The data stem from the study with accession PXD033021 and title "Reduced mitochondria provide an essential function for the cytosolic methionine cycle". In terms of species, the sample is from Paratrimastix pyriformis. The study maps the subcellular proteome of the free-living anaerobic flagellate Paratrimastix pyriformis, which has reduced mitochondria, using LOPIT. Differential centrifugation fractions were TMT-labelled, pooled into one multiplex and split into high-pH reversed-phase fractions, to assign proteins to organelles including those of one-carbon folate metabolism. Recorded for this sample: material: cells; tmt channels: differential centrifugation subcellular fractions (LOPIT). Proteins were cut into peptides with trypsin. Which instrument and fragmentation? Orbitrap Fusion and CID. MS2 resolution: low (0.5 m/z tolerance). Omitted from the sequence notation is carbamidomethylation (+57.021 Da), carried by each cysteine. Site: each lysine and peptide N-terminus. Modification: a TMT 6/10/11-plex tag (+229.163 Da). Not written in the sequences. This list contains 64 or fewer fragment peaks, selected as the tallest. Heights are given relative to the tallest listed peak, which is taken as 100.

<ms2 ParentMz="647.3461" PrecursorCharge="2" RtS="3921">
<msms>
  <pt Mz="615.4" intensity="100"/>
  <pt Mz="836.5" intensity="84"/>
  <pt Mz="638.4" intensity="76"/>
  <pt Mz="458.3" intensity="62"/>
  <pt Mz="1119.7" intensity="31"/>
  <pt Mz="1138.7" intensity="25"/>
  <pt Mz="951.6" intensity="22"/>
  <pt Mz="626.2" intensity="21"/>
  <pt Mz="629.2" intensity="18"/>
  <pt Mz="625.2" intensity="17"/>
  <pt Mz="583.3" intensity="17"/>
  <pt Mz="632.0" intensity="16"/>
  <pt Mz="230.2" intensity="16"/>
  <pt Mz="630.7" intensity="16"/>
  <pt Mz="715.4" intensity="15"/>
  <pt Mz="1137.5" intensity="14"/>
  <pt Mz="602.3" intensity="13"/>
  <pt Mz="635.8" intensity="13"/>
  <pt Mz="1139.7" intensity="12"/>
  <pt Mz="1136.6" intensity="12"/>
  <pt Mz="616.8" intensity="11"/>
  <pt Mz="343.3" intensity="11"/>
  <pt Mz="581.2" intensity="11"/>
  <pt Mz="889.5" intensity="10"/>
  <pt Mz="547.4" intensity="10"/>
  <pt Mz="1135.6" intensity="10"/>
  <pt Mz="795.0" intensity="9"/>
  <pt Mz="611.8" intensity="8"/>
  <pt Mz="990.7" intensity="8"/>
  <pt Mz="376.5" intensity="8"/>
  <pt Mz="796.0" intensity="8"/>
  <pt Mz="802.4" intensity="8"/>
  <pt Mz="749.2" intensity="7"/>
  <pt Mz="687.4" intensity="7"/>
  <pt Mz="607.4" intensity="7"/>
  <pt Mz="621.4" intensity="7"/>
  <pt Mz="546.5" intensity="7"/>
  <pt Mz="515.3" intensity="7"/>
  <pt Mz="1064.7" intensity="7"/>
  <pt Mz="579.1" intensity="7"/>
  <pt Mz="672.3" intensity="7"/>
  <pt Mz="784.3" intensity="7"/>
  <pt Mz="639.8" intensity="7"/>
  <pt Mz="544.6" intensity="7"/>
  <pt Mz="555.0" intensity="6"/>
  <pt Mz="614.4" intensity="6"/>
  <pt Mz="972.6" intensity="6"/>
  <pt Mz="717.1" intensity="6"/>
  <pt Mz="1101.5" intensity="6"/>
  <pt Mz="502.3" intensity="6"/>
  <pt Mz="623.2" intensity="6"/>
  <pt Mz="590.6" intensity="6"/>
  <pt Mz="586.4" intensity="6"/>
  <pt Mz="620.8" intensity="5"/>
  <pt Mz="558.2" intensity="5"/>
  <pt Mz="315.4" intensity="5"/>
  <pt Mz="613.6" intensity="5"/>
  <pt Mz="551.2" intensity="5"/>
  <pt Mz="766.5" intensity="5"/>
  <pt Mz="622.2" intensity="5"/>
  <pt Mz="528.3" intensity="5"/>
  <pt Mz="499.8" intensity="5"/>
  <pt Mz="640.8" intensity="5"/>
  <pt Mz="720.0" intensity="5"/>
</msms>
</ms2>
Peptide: LDGSLSSTER (prob. 99%)
Mods: only the fixed ones | Elemental formula: C50[13C]4H93N14[15N]O21 | Calculated mass: 1292.6775 Da | Mass error: +0.1 ppm | Protein match: Uncharacterized protein (PAPYR_6762, A0ABQ8UEN8) | Measured neutral mass: 1292.678 Da | Order not fixed by the main ion series: none
Annotation: [(836.5, "y(8)+"), (638.4, "parent-H2O++"), (458.3, "b(2)+"), (1119.7, "b(9)+"), (951.6, "y(9)+"), (715.4, "b(5)+"), (602.3, "b(4)+"), (343.3, "b(1)+"), (889.5, "b(7)+"), (990.7, "b(8)+"), (802.4, "b(6)+"), (515.3, "b(3)+"), (972.6, "b(8)-H2O+"), (1101.5, "b(9)-H2O+"), (315.4, "a(1)+")]